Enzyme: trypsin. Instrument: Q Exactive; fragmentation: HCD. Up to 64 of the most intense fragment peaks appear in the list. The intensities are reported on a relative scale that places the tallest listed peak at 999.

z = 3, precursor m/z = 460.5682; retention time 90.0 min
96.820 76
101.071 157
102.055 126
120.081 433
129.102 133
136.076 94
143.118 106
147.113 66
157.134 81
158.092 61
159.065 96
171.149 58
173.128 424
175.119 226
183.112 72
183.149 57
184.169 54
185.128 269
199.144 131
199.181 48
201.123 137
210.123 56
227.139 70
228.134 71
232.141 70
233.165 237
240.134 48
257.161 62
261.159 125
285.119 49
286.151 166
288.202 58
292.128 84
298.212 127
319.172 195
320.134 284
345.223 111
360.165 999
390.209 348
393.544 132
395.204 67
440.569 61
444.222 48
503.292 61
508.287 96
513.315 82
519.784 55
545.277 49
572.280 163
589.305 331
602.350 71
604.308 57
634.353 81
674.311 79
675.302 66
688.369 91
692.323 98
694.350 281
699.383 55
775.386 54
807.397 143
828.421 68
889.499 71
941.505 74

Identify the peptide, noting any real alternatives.
FLSNTEVQAASGR 99%

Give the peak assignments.
101.07 = imm Q, 102.06 = imm E, 120.08 = imm F, 158.09 = y1-NH3, 175.12 = y1, 232.14 = y2, 233.17 = a2, 261.16 = b2, 286.15 = y6-H2O++, 319.17 = y3, 390.21 = y4, 444.22 = b4-H2O, 572.28 = y6-NH3, 589.31 = y6, 674.31 = b6-H2O, 675.30 = b6-NH3, 688.37 = y7, 692.32 = b6

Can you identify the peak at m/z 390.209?
m/z: 390.209 | Ion: y4 | Description: the last 4 residues (ASGR), charge 1+

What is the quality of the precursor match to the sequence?
The deviation from the calculated m/z of 460.5686 is -1.0 ppm.